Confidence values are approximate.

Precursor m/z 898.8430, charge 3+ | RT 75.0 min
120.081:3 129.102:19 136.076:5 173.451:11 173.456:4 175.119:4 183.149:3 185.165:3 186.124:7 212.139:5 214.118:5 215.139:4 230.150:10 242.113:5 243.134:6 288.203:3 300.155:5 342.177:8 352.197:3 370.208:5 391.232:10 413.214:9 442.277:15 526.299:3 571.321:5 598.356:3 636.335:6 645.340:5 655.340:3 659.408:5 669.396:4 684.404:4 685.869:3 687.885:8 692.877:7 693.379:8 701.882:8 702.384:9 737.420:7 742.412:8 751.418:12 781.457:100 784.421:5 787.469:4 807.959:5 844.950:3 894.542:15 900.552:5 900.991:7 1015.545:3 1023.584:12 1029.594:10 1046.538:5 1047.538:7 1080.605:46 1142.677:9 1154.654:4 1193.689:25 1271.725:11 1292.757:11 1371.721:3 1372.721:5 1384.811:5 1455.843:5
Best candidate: GTTKPLADKFETIVIGEIPIEPAVR - 99%
Mods: none
Chemical formula: C123H204N30O37
Matched intensity: 67%
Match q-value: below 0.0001
From protein: Iron-sulfur cluster carrier protein (SMUL_2402, A0AA86AQ77)
Protein's organism: Sulfurospirillum multivorans
Stretches of unproven order: G1-L6, K9-T12, P22-V24
Peak labels: [(120.08, "immonium F"), (175.12, "y1"), (212.14, "internal TK-H2O"), (215.14, "internal TI"), (230.15, "internal TK"), (242.11, "b3-H2O"), (243.13, "internal EI"), (300.16, "internal LAD"), (370.21, "b4-H2O"), (391.23, "y7 2+"), (442.28, "y4"), (571.32, "y5"), (598.36, "b6"), (636.34, "b12-H2O 2+"), (645.34, "b12 2+"), (669.40, "b7"), (684.40, "y6"), (692.88, "b13-H2O 2+"), (693.38, "b13-H2O 2+ isotope"), (701.88, "b13 2+"), (702.38, "b13 2+ isotope"), (742.41, "b14-H2O 2+"), (751.42, "b14 2+"), (781.46, "y7"), (784.42, "b8"), (807.96, "b15 2+"), (894.54, "y8"), (900.99, "b17 2+"), (1023.58, "y9"), (1080.61, "y10"), (1193.69, "y11"), (1292.76, "y12")]

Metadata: Species listed for the study: Sulfurospirillum multivorans and Sulfurospirillum cavolei NBRC 109482. Conditions of this sample: material: cells; extract: crude extract, short SDS gel cleanup. The protein sample was treated with trypsin for digestion. Run on Orbitrap Fusion, fragmented with HCD.